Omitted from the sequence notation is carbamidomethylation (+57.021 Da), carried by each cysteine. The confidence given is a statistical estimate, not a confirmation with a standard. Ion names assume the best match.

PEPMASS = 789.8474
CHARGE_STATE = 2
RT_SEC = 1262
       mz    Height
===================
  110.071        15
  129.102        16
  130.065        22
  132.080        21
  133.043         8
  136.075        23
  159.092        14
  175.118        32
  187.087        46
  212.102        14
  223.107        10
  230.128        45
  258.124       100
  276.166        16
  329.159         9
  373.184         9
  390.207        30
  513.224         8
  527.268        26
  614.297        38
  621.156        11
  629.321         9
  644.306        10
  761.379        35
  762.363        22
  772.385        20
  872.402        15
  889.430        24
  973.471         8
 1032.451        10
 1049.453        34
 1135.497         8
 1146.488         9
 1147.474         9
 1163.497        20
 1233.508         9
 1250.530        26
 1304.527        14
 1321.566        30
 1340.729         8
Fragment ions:
  258.124 b(2)
  230.128 a(2)
  614.297 y(5)
  761.379 y(6)
  1049.453 y(8)
  175.118 y(1)
  390.207 y(3)
  1321.566 y(11)
  527.268 y(4)
  1250.530 y(10)
  889.430 y(7)
  1163.497 y(9)
  276.166 y(2)
  110.071 imm(H)
  872.402 y(7)-NH3
  159.092 imm(W)
  1304.527 y(11)-NH3
  373.184 y(3)-NH3
  1233.508 y(10)-NH3
  1146.488 y(9)-NH3
  329.159 b(3)
  133.043 imm(C(cam))
Possible peptides:
  AWASNCQFSHNTR, confident, 99%
Molecular formula: C66H95N23O21S; Mass error: +0.6 ppm; Bond coverage: 11 of 12; Measured neutral mass: 1577.680 Da

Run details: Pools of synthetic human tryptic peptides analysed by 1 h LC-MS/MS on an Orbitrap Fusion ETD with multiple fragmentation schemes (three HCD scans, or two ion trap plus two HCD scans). Conditions of this sample: run type: standard. For these spectra the fragmentation method was HCD. Origin: chemical peptide synthesis.